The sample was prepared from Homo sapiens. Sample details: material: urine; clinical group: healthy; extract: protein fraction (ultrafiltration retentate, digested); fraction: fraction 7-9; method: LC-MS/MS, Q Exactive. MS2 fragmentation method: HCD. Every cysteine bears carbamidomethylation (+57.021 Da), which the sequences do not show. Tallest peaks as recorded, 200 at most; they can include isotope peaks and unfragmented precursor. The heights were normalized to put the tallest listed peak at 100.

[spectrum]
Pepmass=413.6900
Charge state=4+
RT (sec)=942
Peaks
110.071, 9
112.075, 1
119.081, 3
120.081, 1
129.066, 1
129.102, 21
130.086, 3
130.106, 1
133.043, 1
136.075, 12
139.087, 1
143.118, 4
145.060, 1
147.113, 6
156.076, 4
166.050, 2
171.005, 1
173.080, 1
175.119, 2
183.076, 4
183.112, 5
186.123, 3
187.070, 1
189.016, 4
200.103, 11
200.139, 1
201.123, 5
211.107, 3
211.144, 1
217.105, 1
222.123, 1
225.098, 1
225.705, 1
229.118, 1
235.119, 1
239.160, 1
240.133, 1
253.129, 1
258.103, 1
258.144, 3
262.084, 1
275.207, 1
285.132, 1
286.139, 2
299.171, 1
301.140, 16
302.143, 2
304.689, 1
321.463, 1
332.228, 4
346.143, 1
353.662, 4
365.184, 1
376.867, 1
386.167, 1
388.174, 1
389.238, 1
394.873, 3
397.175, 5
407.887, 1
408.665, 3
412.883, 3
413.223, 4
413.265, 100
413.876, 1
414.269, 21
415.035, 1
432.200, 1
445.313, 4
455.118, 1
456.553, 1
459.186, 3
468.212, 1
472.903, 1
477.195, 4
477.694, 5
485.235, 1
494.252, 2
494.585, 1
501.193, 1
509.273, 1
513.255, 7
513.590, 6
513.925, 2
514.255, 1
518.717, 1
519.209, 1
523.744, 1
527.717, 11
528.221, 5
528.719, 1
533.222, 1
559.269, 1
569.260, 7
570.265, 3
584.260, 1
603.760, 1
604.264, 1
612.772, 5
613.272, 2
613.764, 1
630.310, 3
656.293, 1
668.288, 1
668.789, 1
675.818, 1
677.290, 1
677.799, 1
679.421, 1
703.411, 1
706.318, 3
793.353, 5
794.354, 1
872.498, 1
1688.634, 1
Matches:
  AQVEGLTCSHCRPH	firm, 99%
Modifications: only the fixed ones
Precursor error: -2.8 ppm
Share of listed intensity explained: 26%
Cleavages seen: 11 of 13
Taxon: Homo sapiens
Precursor neutral mass: 1650.731 Da
Order taken from the database: A1-Q2, C11-R12
Interpreted peaks: 527.717 = y8²⁺ | 200.103 = b2 | 110.071 = Imm-H | 569.260 = y4 | 528.221 = y8²⁺ 13C | 397.175 = y6²⁺ | 793.353 = y6 | 612.772 = y10²⁺ | 477.694 = y7²⁺ 13C | 477.195 = y7²⁺ | 156.076 = y1 | 183.076 = b2-NH3 | 353.662 = y5²⁺ | 570.265 = y4 13C | 706.318 = y5 | 286.139 = internal VEG | 613.272 = y10²⁺ 13C | 518.717 = y8-H2O²⁺ | 677.290 = y11²⁺ | 285.132 = y4²⁺ | 235.119 = y2-H2O | 253.129 = y2 | 299.171 = b3 | 133.043 = Imm-C(cam) | 603.760 = y10-H2O²⁺ | 668.288 = y11-H2O²⁺ | 584.260 = y9²⁺ | 519.209 = y8-NH3²⁺ | 528.719 = y8²⁺ 13C2 | 794.354 = y6 13C | 485.235 = b5 | 388.174 = y6-H2O²⁺ | 468.212 = b5-NH3 | 668.789 = y11-H2O²⁺ 13C | 604.264 = y10-H2O²⁺ 13C